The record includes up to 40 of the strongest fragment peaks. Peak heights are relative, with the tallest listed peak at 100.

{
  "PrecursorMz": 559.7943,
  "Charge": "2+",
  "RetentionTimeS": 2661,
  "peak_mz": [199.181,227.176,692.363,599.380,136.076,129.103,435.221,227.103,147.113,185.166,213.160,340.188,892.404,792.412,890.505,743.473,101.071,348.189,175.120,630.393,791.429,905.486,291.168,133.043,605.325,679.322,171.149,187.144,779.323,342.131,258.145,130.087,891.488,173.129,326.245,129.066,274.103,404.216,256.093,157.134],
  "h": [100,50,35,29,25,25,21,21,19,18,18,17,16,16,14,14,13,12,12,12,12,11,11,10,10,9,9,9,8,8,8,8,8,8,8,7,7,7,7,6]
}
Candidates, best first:
#1 IILDEMGAEK | strong
Mods: none
Elemental formula: C48H83N11O17S
Mass error: +4.6 ppm
Share of listed intensity explained: 37%
Backbone bonds with an ion: 4 of 9
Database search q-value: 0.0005
Precursor neutral mass: 1117.574 Da
Fragment annotation:
147.11,y1 +K
404.22,y4 +GAE
779.32,y7 +DEM
892.40,y8 +L
227.18,b2 +II
129.10,y1-H2O
130.09,y1-NH3
258.15,y2-H2O
199.18,a2

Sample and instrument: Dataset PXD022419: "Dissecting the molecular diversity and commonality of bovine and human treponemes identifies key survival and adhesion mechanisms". Digestion protease: trypsin. Run on Q Exactive.